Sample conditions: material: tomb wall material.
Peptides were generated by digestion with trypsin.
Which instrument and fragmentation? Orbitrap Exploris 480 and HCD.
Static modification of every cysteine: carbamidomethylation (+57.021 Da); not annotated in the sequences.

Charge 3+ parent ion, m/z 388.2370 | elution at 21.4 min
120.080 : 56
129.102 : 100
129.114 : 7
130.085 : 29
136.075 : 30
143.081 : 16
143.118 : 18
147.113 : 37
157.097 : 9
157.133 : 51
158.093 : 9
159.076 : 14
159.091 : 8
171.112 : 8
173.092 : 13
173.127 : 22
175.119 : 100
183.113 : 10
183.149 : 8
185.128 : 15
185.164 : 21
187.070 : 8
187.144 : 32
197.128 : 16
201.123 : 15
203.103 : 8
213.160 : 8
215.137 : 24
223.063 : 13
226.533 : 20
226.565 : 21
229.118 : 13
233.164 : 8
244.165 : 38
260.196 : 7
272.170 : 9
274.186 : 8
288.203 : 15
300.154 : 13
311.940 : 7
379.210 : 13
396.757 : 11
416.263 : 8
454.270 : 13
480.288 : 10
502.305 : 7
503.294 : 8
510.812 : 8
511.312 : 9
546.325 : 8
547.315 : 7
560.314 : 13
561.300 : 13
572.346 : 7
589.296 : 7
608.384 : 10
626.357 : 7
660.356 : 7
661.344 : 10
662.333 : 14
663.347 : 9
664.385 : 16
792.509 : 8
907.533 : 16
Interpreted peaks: y1 +K (147.113), y2 +P (244.165), y4 +VH (480.288), y5 +K (608.384), y7 +AL (792.509), y7++ (396.757), y8 +D (907.533), y8++ (454.270), y9++ +I (510.812), y10++ +A (546.325), b2 +AA (143.081), y1-H2O (129.102), y1-NH3 (130.085), y9++ 13C (511.312)
Best candidate: AAIDALKVHPK
Match probability: 99%
Mods: none | Calculated monoisotopic mass: 1161.6870 Da | Matched intensity: 28% | Backbone bonds with an ion: 8 of 10